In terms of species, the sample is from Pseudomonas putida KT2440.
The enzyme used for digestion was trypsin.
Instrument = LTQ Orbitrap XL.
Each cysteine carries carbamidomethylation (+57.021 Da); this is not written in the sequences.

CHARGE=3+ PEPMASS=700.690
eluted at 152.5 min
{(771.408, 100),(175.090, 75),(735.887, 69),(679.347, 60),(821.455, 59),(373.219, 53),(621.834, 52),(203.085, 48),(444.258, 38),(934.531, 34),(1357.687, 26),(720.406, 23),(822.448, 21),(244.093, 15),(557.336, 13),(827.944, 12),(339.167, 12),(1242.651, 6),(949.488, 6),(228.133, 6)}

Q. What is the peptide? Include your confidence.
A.
1. AMENLAIDGGGHLTYLAPTR 99%

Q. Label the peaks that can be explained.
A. 175.090 -> a2, 203.085 -> b2, 228.133 -> int. NL, 244.093 -> int. EN, 373.219 -> y3, 444.258 -> y4, 557.336 -> y5, 621.834 -> y12++, 679.347 -> y13++, 720.406 -> y6, 735.887 -> y14++, 771.408 -> y15++, 821.455 -> y7, 827.944 -> y16++, 934.531 -> y8, 949.488 -> y18++, 1242.651 -> y12, 1357.687 -> y13

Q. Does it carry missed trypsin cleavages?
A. No, none.

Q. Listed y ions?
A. y3, y4, y5, y6, y7, y8, y12, y13, y14, y15, y16 and y18.

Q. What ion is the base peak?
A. The peak at m/z 771.408 is assigned to y15++, which represents the last 15 residues (AIDGGGHLTYLAPTR), charge 2+.

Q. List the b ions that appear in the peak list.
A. b2.